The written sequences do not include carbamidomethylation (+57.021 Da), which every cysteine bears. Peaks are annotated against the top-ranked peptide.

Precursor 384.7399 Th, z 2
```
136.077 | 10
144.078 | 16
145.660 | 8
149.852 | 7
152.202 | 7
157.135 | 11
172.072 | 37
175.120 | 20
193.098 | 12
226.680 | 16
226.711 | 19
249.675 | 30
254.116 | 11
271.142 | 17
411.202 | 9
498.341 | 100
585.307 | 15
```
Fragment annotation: y1 +R (175.120), y4 +PLL (498.341), y4^2 (249.675), b2 +NG (172.072), b3 +V (271.142), b3-17 (254.116), a2 (144.078)
Best match: NGVPLLR
Est. probability: 0.75
Could also be: NGVPLIR, probability 0.10
Precursor neutral mass: 767.465 Da

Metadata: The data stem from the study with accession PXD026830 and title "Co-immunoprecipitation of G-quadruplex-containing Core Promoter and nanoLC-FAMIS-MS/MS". Material from Homo sapiens was analysed. Conditions of this sample: strain: HEK293T; material: nuclear extract; extract: pull-down with biotinylated G4-containing core promoter DNA; treatment: TMPyP4; dose: 20 µM. Peptides were produced with trypsin as the protease. Data were collected with HCD fragmentation on Orbitrap Exploris 480.